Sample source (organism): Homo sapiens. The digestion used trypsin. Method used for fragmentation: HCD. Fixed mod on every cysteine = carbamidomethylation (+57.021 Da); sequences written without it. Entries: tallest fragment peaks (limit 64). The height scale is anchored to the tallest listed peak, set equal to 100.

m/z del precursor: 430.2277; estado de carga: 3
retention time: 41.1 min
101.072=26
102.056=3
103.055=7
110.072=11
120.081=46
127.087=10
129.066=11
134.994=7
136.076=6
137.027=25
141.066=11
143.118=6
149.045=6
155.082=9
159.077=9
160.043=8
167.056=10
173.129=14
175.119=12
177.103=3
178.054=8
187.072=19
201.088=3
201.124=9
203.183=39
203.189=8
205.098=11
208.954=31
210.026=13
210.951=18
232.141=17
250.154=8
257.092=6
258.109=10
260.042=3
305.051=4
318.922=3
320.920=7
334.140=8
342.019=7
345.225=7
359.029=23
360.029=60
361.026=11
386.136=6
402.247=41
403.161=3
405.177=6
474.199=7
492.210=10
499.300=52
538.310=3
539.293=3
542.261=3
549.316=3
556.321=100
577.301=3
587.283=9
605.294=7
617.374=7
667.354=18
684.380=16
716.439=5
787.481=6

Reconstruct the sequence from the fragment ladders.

Precursor neutral mass is 1287.661 Da (m/z 430.2277, charge state 3+).

y ladder (C-terminus first), start = water + proton (19.018):
y1 175.119: +156.101 = R
y2 232.141: +57.022 = G
y3 345.225: +113.084 = L/I
y4 402.247: +57.022 = G
y5 499.300: +97.053 = P
y6 556.321: +57.021 = G
y7 684.380: +128.059 = Q
Whole peptide (MH+) minus the last y ion: 604.29 = an unassigned stretch

b-ion ladder, read starting at the N-terminus, from a single proton (1.007):
b2 205.098: +204.091 = a gap that could be F + G
b3 334.140: +129.042 = E
b4 405.177: +71.037 = A
b5 492.210: +87.033 = S
b6 605.294: +113.084 = L/I

The steps fix [204.091]EASLQGPGLGR, where a mass stands for residues that they leave open. L is written for L/I.

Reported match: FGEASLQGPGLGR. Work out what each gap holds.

FG accounts for the 204.091 gap (calc. 204.090).
Its calculated mass is 1287.657 Da, and the precursor gives 1287.661.

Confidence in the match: 0.99
Identified fragments:
ion	m/z
y1	175.12
y2	232.14
y3	345.23
y4	402.25
y5	499.30
y5^2+	250.15
y6	556.32
y7	684.38
b2	205.10
b3	334.14
b4	405.18
b5	492.21
b6	605.29
y6-NH3	539.29
y7-NH3	667.35
b5-H2O	474.20
b6-H2O	587.28
a2	177.10
a6	577.30
int(GP-CO)	127.09
int(AS-H2O)	141.07
int(GP)	155.08
int(AS)	159.08
int(SL-CO)	173.13
int(GE)	187.07
int(EA)	201.09
int(SL)	201.12
int(GEA)	258.11
imm Q	101.07
imm E	102.06
imm F	120.08